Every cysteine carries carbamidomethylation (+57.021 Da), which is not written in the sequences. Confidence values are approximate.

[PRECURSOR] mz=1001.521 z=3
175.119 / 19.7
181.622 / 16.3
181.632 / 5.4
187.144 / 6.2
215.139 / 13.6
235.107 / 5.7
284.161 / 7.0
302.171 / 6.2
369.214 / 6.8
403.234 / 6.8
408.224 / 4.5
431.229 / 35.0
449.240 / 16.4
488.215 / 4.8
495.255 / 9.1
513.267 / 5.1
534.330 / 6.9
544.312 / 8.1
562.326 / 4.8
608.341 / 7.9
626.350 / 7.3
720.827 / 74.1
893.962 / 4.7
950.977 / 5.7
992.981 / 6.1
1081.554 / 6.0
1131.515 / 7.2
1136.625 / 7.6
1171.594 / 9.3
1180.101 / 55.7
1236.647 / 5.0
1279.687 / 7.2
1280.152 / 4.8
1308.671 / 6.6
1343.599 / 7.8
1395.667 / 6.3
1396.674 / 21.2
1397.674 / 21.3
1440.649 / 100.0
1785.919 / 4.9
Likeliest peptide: ALTTGSLPTFIDAGSNFASHAIVEDNLIK
Certainty: very likely, 90%
Chemical formula: C134H212N34O44 | Calculated mass: 3001.5397 Da | Intensity explained: 21% | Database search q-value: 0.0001 | Measured neutral mass: 3001.541 Da
Ion assignments:
175.119 / 19.7 n/a
181.622 / 16.3 n/a
181.632 / 5.4 n/a
187.144 / 6.2 y3^2
215.139 / 13.6 n/a
235.107 / 5.7 n/a
284.161 / 7.0 n/a
302.171 / 6.2 n/a
369.214 / 6.8 b4-H2O
403.234 / 6.8 n/a
408.224 / 4.5 n/a
431.229 / 35.0 n/a
449.240 / 16.4 n/a
488.215 / 4.8 n/a
495.255 / 9.1 n/a
513.267 / 5.1 b6-H2O
534.330 / 6.9 n/a
544.312 / 8.1 n/a
562.326 / 4.8 n/a
608.341 / 7.9 n/a
626.350 / 7.3 b7-H2O
720.827 / 74.1 n/a
893.962 / 4.7 n/a
950.977 / 5.7 y18^2
992.981 / 6.1 n/a
1081.554 / 6.0 n/a
1131.515 / 7.2 n/a
1136.625 / 7.6 n/a
1171.594 / 9.3 y22-NH3^2
1180.101 / 55.7 y22^2
1236.647 / 5.0 y23^2
1279.687 / 7.2 n/a
1280.152 / 4.8 y24^2
1308.671 / 6.6 y25^2
1343.599 / 7.8 n/a
1395.667 / 6.3 n/a
1396.674 / 21.2 n/a
1397.674 / 21.3 n/a
1440.649 / 100.0 n/a
1785.919 / 4.9 y17
Probably co-isolated: TISFIPPDGEFELMSYR, charge 2, m/z 1001.49; its peaks: y1 = 175.119, b2 = 215.139, b3 = 302.171, b4 = 449.240, b5 = 562.326, y9 = 1131.515, y11 = 1343.599, y12 = 1440.649

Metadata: Species of origin: Cricetulus griseus. Experimental condition: strain: CHO-K1GS (non-antibody producing); material: cell pellet; medium: CD FortiCHO with 4 mM L-glutamine; treatment: cycloheximide before harvest; dose: 100 µg/ml for 5 min; time: 96 h (exponential phase). Proteolysis was carried out with trypsin. Run on Orbitrap Eclipse, fragmented with HCD.